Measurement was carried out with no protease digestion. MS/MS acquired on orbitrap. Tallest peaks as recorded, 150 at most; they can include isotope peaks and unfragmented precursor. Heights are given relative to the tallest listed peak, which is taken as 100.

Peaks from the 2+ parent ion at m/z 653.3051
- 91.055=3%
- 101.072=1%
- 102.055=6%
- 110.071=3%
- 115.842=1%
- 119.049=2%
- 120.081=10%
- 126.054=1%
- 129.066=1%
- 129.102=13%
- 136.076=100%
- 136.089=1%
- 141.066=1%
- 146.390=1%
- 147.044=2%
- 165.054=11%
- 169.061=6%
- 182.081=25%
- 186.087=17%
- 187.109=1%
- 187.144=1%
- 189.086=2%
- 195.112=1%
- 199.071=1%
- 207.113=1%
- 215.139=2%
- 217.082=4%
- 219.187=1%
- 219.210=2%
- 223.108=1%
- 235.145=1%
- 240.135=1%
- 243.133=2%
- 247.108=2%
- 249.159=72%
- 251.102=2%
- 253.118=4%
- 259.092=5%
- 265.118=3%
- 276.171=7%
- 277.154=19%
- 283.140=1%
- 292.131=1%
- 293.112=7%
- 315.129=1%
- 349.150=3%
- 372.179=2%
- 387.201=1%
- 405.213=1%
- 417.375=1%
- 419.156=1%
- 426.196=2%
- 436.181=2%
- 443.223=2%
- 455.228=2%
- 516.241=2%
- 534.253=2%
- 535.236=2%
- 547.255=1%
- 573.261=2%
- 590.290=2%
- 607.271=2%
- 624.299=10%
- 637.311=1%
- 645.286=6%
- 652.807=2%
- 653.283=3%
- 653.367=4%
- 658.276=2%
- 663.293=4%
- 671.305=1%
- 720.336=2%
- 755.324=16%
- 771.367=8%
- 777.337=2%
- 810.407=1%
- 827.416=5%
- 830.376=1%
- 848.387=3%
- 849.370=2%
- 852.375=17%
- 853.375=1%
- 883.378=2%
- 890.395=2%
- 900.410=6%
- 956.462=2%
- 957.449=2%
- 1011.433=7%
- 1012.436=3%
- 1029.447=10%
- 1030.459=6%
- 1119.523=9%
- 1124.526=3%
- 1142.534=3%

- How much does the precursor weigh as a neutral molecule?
  First m/z − 1.00728, then × 2: 1304.596 Da.

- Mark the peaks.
  - 182.081: y1
- 253.118: y2
- 624.299: y5
- 771.367: y6
- 900.410: y7
- 1029.447: y8
- 1142.534: y9
- 277.154: b2
- 535.236: b4
- 810.407: b6
- 1124.526: b9
- 349.150: y3-H2O
- 607.271: y5-NH3
- 883.378: y7-NH3
- 1011.433: y8-H2O
- 249.159: a2
- 186.087: int NA
- 215.139: int LE-CO
- 243.133: int LE
- 259.092: int EE
- 276.171: int FK
- 315.129: int ENA
- 372.179: int LEE
- 387.201: int EFK-H2O
- 405.213: int EFK
- 443.223: int KENA
- 534.253: int EEFK
- 102.055: immonium E
- 120.081: immonium F
- 136.076: immonium Y
- 1012.436: y8-H2O 13C
- 1030.459: y8 13C

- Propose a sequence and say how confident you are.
  YLEEFKENAY
Reliability: 0.99
Could also be: none found

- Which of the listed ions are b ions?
  b2, b4, b6 and b9.

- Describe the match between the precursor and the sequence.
  We calculate m/z 653.3035, so the error is +2.4 ppm.

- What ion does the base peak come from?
  Identity of m/z 136.076: immonium Y - the immonium ion of tyrosine.